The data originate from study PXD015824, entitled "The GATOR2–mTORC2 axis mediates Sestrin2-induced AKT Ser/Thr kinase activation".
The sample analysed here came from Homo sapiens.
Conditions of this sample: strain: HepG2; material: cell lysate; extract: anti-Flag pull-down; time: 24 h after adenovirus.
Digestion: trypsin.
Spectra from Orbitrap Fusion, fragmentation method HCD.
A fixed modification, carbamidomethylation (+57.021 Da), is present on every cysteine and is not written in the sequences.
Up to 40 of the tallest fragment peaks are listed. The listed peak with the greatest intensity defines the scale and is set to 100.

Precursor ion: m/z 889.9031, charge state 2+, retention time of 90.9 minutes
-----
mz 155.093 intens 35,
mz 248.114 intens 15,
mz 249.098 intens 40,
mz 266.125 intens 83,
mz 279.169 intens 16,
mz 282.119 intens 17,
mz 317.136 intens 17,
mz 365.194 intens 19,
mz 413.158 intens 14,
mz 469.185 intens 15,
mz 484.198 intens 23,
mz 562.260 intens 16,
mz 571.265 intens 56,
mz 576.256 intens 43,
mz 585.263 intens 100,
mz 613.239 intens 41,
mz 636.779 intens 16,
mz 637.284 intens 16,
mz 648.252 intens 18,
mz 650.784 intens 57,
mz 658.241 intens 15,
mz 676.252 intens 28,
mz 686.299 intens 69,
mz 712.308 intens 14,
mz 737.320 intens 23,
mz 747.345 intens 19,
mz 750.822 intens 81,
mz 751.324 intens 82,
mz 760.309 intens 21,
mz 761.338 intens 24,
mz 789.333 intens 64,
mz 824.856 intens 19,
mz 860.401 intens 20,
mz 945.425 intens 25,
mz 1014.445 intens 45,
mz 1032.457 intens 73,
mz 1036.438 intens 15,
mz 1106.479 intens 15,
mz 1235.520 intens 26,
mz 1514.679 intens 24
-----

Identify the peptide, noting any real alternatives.
HQCSYLVGSHMAEFL
Match confidence: confident, 99%

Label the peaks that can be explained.
b2-H2O 248.11 | b2-NH3 249.10 | b2 266.13 | y2 279.17 | int GSH 282.12 | int GSHM 413.16 | int HMAE 469.19 | b10-H2O++ 576.26 | b10++ 585.26 | a5 648.25 | b11++ 650.78 | b5-H2O 658.24 | b5 676.25 | b12++ 686.30 | y6 747.35 | b13++ 750.82 | b13++ M+1 751.32 | a6 761.34 | b6 789.33 | b8 945.43 | b9-H2O 1014.45 | b9 1032.46

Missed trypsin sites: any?
No.

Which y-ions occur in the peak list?
y2 and y6.